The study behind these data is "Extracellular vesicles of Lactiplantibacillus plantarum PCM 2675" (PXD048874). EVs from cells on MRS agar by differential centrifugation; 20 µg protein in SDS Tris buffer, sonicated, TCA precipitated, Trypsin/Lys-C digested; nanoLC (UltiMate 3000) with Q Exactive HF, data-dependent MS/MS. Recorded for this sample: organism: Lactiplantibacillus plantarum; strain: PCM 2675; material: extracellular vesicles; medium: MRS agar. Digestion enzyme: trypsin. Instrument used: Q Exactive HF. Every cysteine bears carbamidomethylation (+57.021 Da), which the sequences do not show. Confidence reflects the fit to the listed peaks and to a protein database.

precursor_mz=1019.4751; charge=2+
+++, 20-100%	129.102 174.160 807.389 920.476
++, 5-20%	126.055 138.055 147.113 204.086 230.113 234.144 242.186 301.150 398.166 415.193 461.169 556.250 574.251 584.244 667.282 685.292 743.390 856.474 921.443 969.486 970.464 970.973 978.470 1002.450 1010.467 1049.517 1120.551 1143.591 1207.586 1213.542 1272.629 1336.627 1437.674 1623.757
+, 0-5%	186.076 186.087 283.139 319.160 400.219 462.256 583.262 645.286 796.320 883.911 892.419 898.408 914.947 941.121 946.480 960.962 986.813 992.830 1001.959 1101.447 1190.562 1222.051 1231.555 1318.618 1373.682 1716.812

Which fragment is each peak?
y(1)-H2O = 129.102; y(1) = 147.113; int. AN = 186.087; b(2) = 230.113; y(2) = 234.144; b(3)-H2O = 283.139; b(3) = 301.150; b(4)-NH3 = 398.166; b(4) = 415.193; int. PTM(+15.99)D = 461.169; y(4) = 462.256; int. PTM(+15.99)DI = 574.251; b(5)-H2O = 583.262; b(5)-NH3 = 584.244; b(6)-NH3 = 685.292; y(7)-CH4SO = 743.390; y(7) = 807.389; y(8)-CH4SO = 856.474; y(8) = 920.476; p-H2O++ = 1010.467; y(9) = 1049.517; b(10)-NH3 = 1101.447; y(10) = 1120.551; y(11)-CH4SO = 1143.591; y(11)-NH3 = 1190.562; y(11) = 1207.586; b(11)-H2O = 1213.542; b(11) = 1231.555; y(12)-CH4SO = 1272.629; y(12)-H2O = 1318.618; y(12) = 1336.627; y(13)-CH4SO = 1373.682; y(13) = 1437.674; y(14) = 1623.757

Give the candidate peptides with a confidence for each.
{"QTANWTESAELPTM(+15.99)DISK": "very high"}

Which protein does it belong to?
Peptide ABC transporter substrate-binding protein (D6U17_17740, A0AB37REM8, Lactiplantibacillus pentosus), residues 35 to 52 (shared; other genes: 3).

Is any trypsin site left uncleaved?
Count: 0.